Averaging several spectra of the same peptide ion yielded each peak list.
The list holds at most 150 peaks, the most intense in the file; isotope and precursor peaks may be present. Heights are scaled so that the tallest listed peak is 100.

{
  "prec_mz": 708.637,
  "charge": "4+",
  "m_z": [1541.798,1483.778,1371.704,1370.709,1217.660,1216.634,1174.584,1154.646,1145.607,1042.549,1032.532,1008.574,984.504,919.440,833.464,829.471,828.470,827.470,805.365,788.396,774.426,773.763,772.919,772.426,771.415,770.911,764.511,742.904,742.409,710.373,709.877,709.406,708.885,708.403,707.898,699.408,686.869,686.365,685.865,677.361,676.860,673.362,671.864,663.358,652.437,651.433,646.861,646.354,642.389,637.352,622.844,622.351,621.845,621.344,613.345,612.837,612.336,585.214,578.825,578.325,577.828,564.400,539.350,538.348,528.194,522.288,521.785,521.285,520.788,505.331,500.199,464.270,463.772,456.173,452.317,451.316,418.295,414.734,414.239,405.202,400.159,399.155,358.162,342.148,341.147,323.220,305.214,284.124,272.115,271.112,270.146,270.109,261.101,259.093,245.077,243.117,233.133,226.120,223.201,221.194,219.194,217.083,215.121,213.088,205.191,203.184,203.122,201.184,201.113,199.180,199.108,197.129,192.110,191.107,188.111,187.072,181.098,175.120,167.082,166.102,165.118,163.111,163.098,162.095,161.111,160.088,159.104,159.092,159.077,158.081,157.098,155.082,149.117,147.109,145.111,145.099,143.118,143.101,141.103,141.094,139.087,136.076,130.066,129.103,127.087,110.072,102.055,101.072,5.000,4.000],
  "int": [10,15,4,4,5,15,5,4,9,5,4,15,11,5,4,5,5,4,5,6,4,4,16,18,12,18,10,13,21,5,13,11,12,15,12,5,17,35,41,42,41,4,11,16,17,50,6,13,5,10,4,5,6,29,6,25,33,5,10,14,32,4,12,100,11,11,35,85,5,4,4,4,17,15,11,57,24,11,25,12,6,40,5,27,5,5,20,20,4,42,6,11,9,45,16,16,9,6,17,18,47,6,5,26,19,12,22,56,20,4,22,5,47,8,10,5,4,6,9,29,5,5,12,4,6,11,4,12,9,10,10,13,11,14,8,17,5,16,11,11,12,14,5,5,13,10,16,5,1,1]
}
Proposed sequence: [+304.2054]-ISHGQVDLSELGPN[+0.9840]ADELLSK[+304.2054]
Assignment confidence: almost certain
PTMs: an iTRAQ 8-plex tag on the N-terminus, deamidation on N14 and an iTRAQ 8-plex tag on K21 | Chemical formula: C109[13C]14H203N31[15N]2O42 | Calculated mass: 2830.5174 Da | Share of listed intensity explained: 50% | Bonds covered: 17 of 20 | Protein's organism: Escherichia coli | Residues the ladder does not order: P13-A15, D16-E17
Peaks accounted for: 451.316 (y1+), 538.348 (y2+), 651.433 (y3+), 764.511 (y4+), 1008.574 (y6+), 646.354 (y9++), 418.295 (b1+), 505.331 (b2+), 642.389 (b3+), 699.408 (b4+), 827.470 (b5+), 414.239 (b5++), 463.772 (b6++), 521.285 (b7++), 1154.646 (b8+), 577.828 (b8++), 621.344 (b9++), 1370.709 (b10+), 685.865 (b10++), 1483.778 (b11+), 742.409 (b11++), 770.911 (b12++), 637.352 (y9-H2O++), 612.336 (b9-H2O++), 676.860 (b10-H2O++), 677.361 (b10-NH3++), 270.109 (int(GPN[+0.9840])), 284.124 (int(PN[+0.9840]A)), 341.147 (int(GPN[+0.9840]A)), 358.162 (int(DEL)), 399.155 (int(PN[+0.9840]AD)), 528.194 (int(PN[+0.9840]ADE)), 101.072 (immonium Q), 102.055 (immonium E), 110.072 (immonium H), 305.214 (intact tag), 400.159 (int(PN[+0.9840]AD) isotope), 414.734 (b5++ isotope), 452.317 (y1+ isotope), 464.270 (b6++ isotope), 521.785 (b7++ isotope), 522.288 (b7++ 2nd isotope), 539.350 (y2+ isotope), 578.325 (b8++ isotope), 578.825 (b8++ 2nd isotope), 612.837 (b9-H2O++ isotope), 613.345 (b9-H2O++ 2nd isotope), 621.845 (b9++ isotope), 622.351 (b9++ 2nd isotope), 622.844 (b9++ 3rd isotope), 646.861 (y9++ isotope), 652.437 (y3+ isotope), 686.365 (b10++ isotope), 686.869 (b10++ 2nd isotope), 742.904 (b11++ isotope), 771.415 (b12++ isotope), 828.470 (b5+ isotope), 1371.704 (b10+ isotope)

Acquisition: The sample was prepared from Escherichia coli. Dissociation method: HCD.